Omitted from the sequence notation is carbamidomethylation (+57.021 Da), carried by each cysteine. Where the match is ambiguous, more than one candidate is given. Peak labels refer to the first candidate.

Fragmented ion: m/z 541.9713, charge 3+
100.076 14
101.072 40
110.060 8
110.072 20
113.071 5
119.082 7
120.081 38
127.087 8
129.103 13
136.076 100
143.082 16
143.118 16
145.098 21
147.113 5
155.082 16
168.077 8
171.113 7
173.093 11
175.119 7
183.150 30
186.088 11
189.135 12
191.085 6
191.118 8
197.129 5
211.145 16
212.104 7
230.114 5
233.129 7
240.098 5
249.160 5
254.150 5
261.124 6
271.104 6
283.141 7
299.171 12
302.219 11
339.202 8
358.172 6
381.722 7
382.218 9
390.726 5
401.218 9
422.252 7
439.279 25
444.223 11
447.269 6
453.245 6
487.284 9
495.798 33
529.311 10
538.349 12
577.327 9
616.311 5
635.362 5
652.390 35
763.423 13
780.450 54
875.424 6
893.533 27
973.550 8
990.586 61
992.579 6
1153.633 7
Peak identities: 136.076: Imm-Y; 990.586: y8; 780.450: y6; 101.072: Imm-Q; 652.390: y5; 495.798: y8^2; 183.150: internal PL-CO; 893.533: y7; 439.279: y3; 145.098: a2; 110.072: Imm-H; 155.082: b2-H2O; 211.145: internal PL; 143.118: internal GI-CO; 763.423: y6-NH3; 538.349: y4; 299.171: internal QGI; 189.135: y1; 173.093: b2; 302.219: y2; 186.088: internal QG; 487.284: y8-NH3^2; 577.327: y9^2; 382.218: y6-NH3^2; 339.202: internal PLQ; 973.550: y8-NH3; 171.113: internal GI; 283.141: b3-H2O; 422.252: y3-NH3; 233.129: internal YP-CO; 212.104: internal TQ-H2O; 453.245: b5-H2O; 358.172: b4; 447.269: y7^2; 261.124: internal YP; 390.726: y6^2; 230.114: internal TQ; 635.362: y5-NH3; 616.311: b6-H2O
Likeliest peptide: ATQGIYPLQNVHIR(+14.02)
Posterior probability: 0.90
Modified residues: methylation on R14; Mass error: +1.7 ppm; Protein's organism: Neurospora crassa

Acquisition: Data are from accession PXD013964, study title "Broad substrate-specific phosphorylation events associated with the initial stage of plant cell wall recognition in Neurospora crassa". Sample from Neurospora crassa. Sample conditions: strain: FGSC 2489; genotype: wild type; medium: Vogel's salts, pre-grown on 2% sucrose; treatment: D-xylose; dose: 2 mM; time: 2 minute. The protease used was trypsin. Analysis was carried out on Q Exactive.